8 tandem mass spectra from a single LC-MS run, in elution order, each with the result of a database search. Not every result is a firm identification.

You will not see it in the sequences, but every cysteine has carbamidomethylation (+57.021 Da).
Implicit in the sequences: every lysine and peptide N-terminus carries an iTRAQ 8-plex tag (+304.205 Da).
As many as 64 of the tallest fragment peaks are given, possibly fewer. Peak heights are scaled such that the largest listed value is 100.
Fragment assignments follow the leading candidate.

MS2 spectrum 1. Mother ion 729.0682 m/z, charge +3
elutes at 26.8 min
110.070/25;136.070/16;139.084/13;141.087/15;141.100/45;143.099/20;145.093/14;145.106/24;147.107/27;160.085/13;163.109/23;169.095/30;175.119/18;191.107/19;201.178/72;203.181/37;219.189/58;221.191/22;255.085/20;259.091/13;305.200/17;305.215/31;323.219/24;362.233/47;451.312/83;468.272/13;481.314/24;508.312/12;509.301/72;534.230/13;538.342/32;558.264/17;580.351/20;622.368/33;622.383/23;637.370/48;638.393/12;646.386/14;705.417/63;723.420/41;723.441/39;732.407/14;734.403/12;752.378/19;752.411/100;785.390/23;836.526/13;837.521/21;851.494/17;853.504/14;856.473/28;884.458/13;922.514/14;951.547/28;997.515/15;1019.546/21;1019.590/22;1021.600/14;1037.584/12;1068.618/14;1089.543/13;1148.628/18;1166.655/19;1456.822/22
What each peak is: 305.22 [tag ion]; 362.23 [b(1)]; 451.31 [y(1)]; 481.31 [a(2)]; 509.30 [b(2)]; 580.35 [y(2)]; 622.38 [b(3)]; 637.37 [y(3)]; 705.42 [b(4)-H2O]; 723.44 [b(4)]; 734.40 [y(4)-H2O]; 752.41 [y(4)]; 836.53 [b(5)]; 851.49 [y(5)]; 922.51 [y(6)]; 951.55 [b(6)]; 1148.63 [b(8)-H2O]; 1166.66 [b(8)]
Best match: GFLTIN(+0.98)SQPAVN(+0.98)GEK
Assignment confidence: tentative, 40%
Not ruled out: GFLTINSQ(+0.98)PAVN(+0.98)GEK [speculative, 35%]; GFLTINSQPAVN(+0.98)GEK with an M+1 precursor [speculative, 20%]

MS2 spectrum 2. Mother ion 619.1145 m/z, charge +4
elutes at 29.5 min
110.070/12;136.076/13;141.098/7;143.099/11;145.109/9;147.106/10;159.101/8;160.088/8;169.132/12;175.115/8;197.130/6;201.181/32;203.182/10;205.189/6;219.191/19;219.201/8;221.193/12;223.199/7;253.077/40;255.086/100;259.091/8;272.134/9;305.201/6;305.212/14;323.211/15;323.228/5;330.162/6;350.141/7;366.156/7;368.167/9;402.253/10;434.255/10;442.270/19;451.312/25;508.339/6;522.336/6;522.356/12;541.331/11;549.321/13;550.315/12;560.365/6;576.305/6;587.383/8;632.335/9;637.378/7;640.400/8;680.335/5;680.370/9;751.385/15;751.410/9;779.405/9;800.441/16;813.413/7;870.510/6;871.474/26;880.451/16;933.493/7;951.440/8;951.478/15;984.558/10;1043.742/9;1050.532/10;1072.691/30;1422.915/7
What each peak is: 110.07 [Imm-H]; 272.13 [y(2)-NH3]; 305.21 [tag ion]; 402.25 [y(3)]; 442.27 [b(1)]; 541.33 [b(2)]; 549.32 [y(4)]; 587.38 [int. KPG]; 640.40 [b(3)]; 751.39 [y(6)]; 880.45 [y(7)]; 951.48 [y(8)]; 1050.53 [y(9)]; 1072.69 [b(4)]; 1422.92 [b(8)]
Best match: HVVKPGPVVAEAMFLNR with an M+1 precursor
Assignment confidence: firm, 99%
Not ruled out: none in contention

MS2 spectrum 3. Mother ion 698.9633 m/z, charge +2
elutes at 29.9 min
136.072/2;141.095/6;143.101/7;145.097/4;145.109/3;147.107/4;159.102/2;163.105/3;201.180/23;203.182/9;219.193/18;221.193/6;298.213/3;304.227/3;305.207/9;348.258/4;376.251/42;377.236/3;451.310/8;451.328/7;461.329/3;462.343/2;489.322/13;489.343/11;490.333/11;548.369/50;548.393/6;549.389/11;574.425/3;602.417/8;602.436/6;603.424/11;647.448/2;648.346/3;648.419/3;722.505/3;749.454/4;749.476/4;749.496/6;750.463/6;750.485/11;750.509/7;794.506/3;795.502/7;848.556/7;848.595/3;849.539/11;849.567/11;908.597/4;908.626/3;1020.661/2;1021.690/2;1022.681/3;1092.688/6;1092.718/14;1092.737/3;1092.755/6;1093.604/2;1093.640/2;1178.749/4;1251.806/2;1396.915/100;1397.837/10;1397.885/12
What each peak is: 348.26 [a(1)]; 376.25 [b(1)]; 451.31 [y(1)]; 489.34 [b(2)]; 548.37 [y(2)]; 574.43 [a(3)]; 602.42 [b(3)]; 603.42 [b(3) isotope]; 647.45 [y(3)]; 749.50 [b(4)]; 794.51 [y(4)]; 848.56 [b(5)]; 849.57 [b(5) isotope]; 1020.66 [y(6)]
Best match: AILFVPK with an M+1 precursor
Assignment confidence: firm, 98%
Not ruled out: none in contention

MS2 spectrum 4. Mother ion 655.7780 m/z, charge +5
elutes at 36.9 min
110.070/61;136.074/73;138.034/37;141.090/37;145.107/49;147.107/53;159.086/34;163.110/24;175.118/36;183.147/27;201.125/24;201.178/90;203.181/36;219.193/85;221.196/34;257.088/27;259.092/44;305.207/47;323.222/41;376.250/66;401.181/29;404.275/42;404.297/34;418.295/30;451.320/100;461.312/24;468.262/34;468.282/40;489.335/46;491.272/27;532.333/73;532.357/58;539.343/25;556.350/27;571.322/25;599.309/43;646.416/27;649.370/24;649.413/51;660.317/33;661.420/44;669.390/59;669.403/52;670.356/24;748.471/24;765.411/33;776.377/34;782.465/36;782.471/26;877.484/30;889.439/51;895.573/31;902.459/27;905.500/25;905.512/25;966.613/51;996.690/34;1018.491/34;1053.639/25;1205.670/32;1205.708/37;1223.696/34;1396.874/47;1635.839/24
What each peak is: 110.07 [Imm-H]; 136.07 [Imm-Y]; 401.18 [int. VWD]; 404.28 [b(1)]; 451.32 [y(1)]; 532.33 [b(2)]; 649.41 [y(5)²⁺]; 661.42 [int. DLK]; 669.40 [b(3)]; 748.47 [y(7)²⁺]; 782.47 [b(4)]; 895.57 [b(5)]; 966.61 [b(6)]; 996.69 [y(3)]; 1053.64 [b(7)]; 1223.70 [b(9)-H2O]; 1396.87 [y(6)]
Best match: VQHILASTSYN(+0.98)GTTVVWDLKK with an M+1 precursor
Assignment confidence: fair, 75%
Not ruled out: VQHILASTSYNGTTVVWDLKK with an M+2 precursor [speculative, 10%]
A deamidated peptide is hard to tell from a heavier isotope of the unmodified one.

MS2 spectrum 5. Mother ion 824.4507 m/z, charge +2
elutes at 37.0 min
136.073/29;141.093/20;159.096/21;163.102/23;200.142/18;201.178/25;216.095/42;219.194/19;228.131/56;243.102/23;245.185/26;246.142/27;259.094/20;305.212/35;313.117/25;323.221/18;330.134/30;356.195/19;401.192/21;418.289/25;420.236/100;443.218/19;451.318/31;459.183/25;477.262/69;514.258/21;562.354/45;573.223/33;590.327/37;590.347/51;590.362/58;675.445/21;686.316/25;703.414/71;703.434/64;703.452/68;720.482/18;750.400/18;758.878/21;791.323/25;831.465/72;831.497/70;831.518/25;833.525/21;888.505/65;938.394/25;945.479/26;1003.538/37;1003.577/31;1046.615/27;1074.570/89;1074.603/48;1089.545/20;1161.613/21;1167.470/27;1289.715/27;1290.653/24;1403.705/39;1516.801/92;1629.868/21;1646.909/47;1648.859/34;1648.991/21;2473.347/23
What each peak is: 245.19 [y(2)]; 305.21 [tag ion]; 356.20 [int. QNL]; 420.24 [b(1)]; 477.26 [b(2)]; 562.35 [a(3)]; 590.35 [b(3)]; 703.43 [b(4)]; 831.50 [b(5)]; 888.51 [b(6)]; 945.48 [y(9)]; 1003.54 [b(7)]; 1074.57 [b(8)]; 1161.61 [b(9)]; 1403.71 [b(11)]; 1516.80 [b(12)]
Best match: DGLLQGN(+0.98)ASQNLI
Assignment confidence: firm, 99%
Not ruled out: none in contention

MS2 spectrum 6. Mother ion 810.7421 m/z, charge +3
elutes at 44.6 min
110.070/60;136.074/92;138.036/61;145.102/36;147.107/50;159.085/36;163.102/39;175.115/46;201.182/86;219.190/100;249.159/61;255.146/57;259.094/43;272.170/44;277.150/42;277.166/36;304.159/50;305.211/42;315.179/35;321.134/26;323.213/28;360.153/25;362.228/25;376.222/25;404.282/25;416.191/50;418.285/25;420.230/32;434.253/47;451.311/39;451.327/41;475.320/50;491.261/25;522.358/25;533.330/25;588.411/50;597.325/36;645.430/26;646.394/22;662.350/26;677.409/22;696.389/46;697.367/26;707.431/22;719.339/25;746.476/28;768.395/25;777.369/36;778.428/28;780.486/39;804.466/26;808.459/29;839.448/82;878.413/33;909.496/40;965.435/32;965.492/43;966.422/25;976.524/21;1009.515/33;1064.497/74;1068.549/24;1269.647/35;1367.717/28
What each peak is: 110.07 [Imm-H]; 136.07 [Imm-Y]; 420.23 [y(7)²⁺]; 434.25 [b(1)]; 597.33 [b(2)]; 696.39 [b(3)]; 839.45 [y(7)]; 976.52 [y(8)]
Best match: EYVVDVWSGNHPFYLGSR with an M+1 precursor
Assignment confidence: speculative, 25%
Not ruled out: EYVVDVWSGN(+0.98)HPFYLGSR [speculative, 15%]; anything else [tentative, 60%]
A deamidated peptide is hard to tell from a heavier isotope of the unmodified one.

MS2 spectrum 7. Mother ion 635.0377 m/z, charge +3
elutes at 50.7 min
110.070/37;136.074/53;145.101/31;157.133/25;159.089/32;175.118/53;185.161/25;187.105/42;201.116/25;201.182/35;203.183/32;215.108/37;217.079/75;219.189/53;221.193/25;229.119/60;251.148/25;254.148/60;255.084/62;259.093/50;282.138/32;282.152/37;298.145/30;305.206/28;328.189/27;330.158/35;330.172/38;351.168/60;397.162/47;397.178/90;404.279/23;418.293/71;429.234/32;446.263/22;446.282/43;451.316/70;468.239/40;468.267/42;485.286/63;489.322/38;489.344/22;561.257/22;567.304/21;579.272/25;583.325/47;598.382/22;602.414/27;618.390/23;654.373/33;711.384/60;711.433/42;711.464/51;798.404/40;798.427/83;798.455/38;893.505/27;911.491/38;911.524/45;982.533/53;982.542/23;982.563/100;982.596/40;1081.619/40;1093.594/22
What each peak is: 175.12 [y(1)]; 418.29 [b(1)]; 485.29 [y(5)]; 602.41 [b(3)]; 711.46 [y(7)]; 982.56 [y(10)]; 1093.59 [b(8)]
Best match: IAIFGDN(+0.98)GVIIPGGVR
Assignment confidence: tentative, 45%
Not ruled out: anything else [tentative, 55%]

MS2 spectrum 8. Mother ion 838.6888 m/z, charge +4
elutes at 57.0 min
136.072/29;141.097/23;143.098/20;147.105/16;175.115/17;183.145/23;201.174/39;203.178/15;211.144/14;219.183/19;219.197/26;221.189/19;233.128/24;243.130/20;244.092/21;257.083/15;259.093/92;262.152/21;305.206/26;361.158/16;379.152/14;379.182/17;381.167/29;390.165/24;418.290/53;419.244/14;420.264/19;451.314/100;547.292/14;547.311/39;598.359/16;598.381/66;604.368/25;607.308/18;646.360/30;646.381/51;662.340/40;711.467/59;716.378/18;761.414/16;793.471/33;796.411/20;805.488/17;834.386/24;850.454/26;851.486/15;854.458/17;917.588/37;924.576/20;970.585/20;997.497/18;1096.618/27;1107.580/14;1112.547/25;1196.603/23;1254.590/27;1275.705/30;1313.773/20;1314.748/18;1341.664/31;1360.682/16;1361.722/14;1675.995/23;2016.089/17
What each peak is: 244.09 [int. EGG]; 390.17 [int. PYE]; 451.31 [y(1)]; 547.31 [b(2)]; 598.38 [y(2)]; 646.38 [b(3)]; 711.47 [y(3)]; 850.45 [b(5)]; 924.58 [y(6)]; 1112.55 [b(7)]; 1360.68 [b(9)]
Best match: NQVFGFDTFFVTSQDPYEGGVLFK with an M+1 precursor
Assignment confidence: good, 85%
Not ruled out: anything else [speculative, 15%]

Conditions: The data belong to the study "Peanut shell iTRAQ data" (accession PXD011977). The sample was obtained from Arachis hypogaea. Recorded for this sample: run type: fraction series; material: shell; extract: high-pH reversed-phase peptide fraction; itraq channels: mixed treatment conditions. Protease: trypsin. Instrument used: TripleTOF 5600.